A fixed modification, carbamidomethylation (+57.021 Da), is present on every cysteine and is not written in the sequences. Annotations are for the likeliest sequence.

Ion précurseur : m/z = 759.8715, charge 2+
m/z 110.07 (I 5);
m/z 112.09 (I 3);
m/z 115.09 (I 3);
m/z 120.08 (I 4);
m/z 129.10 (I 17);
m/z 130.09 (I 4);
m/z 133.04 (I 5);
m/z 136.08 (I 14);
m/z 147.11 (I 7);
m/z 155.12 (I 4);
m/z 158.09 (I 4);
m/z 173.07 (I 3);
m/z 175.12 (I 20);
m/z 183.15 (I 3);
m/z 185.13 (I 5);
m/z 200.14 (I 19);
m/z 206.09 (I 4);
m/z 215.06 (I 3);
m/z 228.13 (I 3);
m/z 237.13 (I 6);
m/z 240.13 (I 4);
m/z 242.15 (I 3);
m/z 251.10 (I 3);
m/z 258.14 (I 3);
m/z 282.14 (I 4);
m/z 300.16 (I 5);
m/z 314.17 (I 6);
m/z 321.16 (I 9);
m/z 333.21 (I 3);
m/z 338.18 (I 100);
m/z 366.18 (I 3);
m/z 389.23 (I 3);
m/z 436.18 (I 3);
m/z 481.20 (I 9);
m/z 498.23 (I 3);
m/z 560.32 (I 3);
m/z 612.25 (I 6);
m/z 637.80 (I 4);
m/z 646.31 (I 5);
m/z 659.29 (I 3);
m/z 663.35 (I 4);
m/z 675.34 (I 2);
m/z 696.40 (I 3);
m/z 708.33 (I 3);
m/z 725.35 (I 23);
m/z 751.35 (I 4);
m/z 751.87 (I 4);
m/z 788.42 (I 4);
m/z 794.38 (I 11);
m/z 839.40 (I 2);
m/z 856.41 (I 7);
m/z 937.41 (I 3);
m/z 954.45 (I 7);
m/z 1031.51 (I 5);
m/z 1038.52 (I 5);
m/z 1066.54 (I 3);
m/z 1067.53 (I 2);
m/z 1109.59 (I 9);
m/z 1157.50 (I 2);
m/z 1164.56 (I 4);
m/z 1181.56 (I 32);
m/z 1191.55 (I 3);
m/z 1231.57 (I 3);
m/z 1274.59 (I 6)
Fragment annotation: imm R-NH3 at 112.09; imm Y at 136.08; y1-NH3 at 158.09; y1 at 175.12; a2 at 200.14; b2 at 228.13; y2-NH3 at 321.16; y2 at 338.18; y3-NH3 at 436.18; PRED internal at 498.23; y10-NH3++ at 637.80; y10++ at 646.31; y5 at 663.35; b6-NH3 at 708.33; b6 at 725.35; precursor-NH3++ at 751.35; y6 at 794.38; b7 at 856.41; b9 at 1066.54; b10-NH3 at 1164.56; b10 at 1181.56; y10-NH3 at 1274.59
Possible sequences:
1. NIPREDMPIDYR: 99%
Modifications: none; Molecular formula: C65H103N19O21S; Monoisotopic mass: 1517.7297 Da; Error: -0.8 ppm; Bond coverage: 6 of 11; Measured neutral mass: 1517.728 Da

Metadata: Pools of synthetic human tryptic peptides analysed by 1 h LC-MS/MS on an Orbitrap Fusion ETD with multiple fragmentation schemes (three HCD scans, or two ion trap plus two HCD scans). Sample details: run type: standard. The peptide ions were fragmented by HCD. Sample: chemically synthesised peptides.